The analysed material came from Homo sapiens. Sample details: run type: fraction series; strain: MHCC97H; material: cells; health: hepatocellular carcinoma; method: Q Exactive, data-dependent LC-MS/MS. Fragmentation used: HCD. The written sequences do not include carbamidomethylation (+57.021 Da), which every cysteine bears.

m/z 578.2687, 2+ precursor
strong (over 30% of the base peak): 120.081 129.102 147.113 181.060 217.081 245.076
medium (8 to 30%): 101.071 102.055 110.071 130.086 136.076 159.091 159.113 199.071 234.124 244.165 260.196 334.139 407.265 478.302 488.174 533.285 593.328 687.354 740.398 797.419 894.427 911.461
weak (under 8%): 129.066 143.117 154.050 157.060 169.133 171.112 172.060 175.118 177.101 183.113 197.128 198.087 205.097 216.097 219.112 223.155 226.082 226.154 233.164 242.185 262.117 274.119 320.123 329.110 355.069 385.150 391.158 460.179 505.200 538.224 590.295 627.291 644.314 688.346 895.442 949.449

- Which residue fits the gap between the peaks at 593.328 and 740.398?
  The residue mass of phenylalanine (F) is 147.068, which matches the gap of 147.070.

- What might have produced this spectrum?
  DENGFDAFLK
How sure: 99%

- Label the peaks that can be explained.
    102.06 imm E
  120.08 imm F
  129.10 y1-H2O
  130.09 y1-NH3
  147.11 y1
  177.10 GF-CO internal
  205.10 GF internal
  217.08 a2
  219.11 AF internal
  242.19 y2-H2O
  245.08 b2
  260.20 y2
  320.12 GFD internal
  334.14 FDA internal
  391.16 GFDA internal
  407.27 y3
  478.30 y4
  593.33 y5
  740.40 y6
  797.42 y7
  894.43 y8-NH3
  911.46 y8

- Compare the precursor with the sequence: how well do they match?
  A theoretical m/z of 578.2695 puts the error at -1.3 ppm.

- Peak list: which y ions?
  y1, y2, y3, y4, y5, y6, y7 and y8.

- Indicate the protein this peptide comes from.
  Nardilysin (NRDC, O43847), residues 248 to 257.